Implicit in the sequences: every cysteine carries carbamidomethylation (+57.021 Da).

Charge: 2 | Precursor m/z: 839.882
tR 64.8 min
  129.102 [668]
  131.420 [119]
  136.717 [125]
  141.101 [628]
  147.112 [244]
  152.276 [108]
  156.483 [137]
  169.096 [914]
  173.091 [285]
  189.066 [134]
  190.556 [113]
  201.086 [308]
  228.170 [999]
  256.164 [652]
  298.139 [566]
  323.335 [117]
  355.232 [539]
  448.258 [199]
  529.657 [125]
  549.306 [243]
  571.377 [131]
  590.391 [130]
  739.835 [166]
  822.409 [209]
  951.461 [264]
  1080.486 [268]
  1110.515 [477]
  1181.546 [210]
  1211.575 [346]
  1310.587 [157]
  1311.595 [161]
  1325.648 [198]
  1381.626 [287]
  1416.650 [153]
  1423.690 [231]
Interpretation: AEPAETEESWTGMIK
Match probability: 99%
Modified residues: none
Chemical formula: C72H111N17O27S
Theoretical neutral mass: 1677.7556 Da
Intensity explained: 40%
Backbone bonds with an ion: 10 of 14
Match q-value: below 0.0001
Observed mass: 1677.749 Da
Order not shown by the fragments: A1-E2, S9-W10, G12-I14
Fragment annotation: 129.102 -> y1-H2O, 298.139 -> b3, 201.086 -> b2, 1381.626 -> y12, 173.091 -> a2, 1080.486 -> y9, 951.461 -> y8, 147.112 -> y1, 549.306 -> y5, 1181.546 -> y10, 822.409 -> y7, 448.258 -> y4, 739.835 -> y13^2, 1311.595 -> y11 iso1, 1310.587 -> y11

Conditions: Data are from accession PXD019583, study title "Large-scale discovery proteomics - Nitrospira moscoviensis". Sample: Nitrospira moscoviensis. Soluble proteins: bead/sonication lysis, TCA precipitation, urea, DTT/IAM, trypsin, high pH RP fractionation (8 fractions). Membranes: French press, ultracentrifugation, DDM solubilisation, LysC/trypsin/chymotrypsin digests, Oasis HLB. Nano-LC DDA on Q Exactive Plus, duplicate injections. Digestion: trypsin.